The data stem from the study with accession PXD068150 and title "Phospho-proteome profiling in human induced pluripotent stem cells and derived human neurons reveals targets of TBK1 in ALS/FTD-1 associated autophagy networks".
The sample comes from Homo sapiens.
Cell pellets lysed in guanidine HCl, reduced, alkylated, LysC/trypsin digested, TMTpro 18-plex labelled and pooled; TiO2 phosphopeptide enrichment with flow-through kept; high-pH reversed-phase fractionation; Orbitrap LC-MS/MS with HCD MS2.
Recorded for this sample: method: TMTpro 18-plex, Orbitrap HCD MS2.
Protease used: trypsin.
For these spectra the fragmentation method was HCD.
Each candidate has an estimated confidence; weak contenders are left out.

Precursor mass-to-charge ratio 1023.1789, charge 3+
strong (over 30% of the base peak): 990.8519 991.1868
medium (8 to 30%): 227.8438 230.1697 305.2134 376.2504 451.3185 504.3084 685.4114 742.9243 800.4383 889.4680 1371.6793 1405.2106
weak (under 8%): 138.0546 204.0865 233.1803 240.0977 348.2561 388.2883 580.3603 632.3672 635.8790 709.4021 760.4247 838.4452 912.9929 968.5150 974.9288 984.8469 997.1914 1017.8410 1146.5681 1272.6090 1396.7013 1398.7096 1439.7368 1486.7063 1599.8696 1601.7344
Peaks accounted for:
m/z 451.32: y1
m/z 580.36: y2
m/z 709.40: y3
m/z 838.45: y4
m/z 635.88: y5++
m/z 685.41: y6++
m/z 742.92: y7++
m/z 376.25: b1
m/z 504.31: b2
m/z 632.37: b3
m/z 760.42: b4
m/z 889.47: b5
m/z 1146.57: b7
m/z 1272.61: b9-H3PO4
m/z 1371.68: b10-H3PO4
m/z 348.26: a1
m/z 305.21: intact tag
Peptide call: [TMTpro]-AQQQEEQGS[Phospho]VNDVK[TMTpro]EEEK[TMTpro]
Confidence: fairly confident
Alternatives: -
Molecular formula: C107[13C]21H211N28[15N]6O49P; Calculated monoisotopic mass: 3066.5328 Da; Matched intensity: 32%; Backbone bonds with an ion: 13 of 17; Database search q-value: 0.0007; Source protein: Ribosomal biogenesis protein LAS1L (LAS1L, Q9Y4W2); Protein positions: 552-569; Taxon: Homo sapiens